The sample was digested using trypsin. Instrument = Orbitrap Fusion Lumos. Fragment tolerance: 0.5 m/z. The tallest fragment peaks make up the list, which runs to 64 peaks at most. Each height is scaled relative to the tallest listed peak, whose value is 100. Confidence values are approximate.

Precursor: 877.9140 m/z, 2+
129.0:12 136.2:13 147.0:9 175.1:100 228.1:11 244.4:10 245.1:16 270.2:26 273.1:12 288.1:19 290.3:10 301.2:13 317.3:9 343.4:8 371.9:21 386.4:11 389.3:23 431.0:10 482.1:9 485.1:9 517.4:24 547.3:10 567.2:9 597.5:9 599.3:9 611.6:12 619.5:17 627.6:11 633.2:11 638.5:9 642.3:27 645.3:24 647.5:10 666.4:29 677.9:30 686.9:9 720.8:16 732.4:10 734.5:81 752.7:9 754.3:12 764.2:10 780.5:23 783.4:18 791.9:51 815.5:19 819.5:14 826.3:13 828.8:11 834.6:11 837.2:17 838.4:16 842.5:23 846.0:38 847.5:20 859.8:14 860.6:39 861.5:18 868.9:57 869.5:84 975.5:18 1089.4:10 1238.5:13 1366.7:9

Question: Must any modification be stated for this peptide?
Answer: Yes, it bears carbamidomethylation on H6 and carbamidomethylation on C8.

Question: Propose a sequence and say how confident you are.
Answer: ATDIAH(+57.02)NC(+57.02)GLQQVDR
Confidence: fairly high

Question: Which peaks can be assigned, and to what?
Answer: y_1 +R 175.1; y_2 +D 290.3; y_3 +V 389.3; y_4 +Q 517.4; y_5 +Q 645.3; y_7 +GL 815.5; y_8 +C(+57.02) 975.5; y_9 +N 1089.4; y_10++ +H(+57.02) 642.3; y_11++ +A 677.9; y_12++ +I 734.5; y_13++ +D 791.9; y_14++ +T 842.5; b_3 +ATD 288.1; b_6 +IAH(+57.02) 666.4; b_7 +N 780.5; b_11 1238.5; b_12 +Q 1366.7; y_2-NH3 273.1; b_3-H2O 270.2; prec-H2O++ 868.9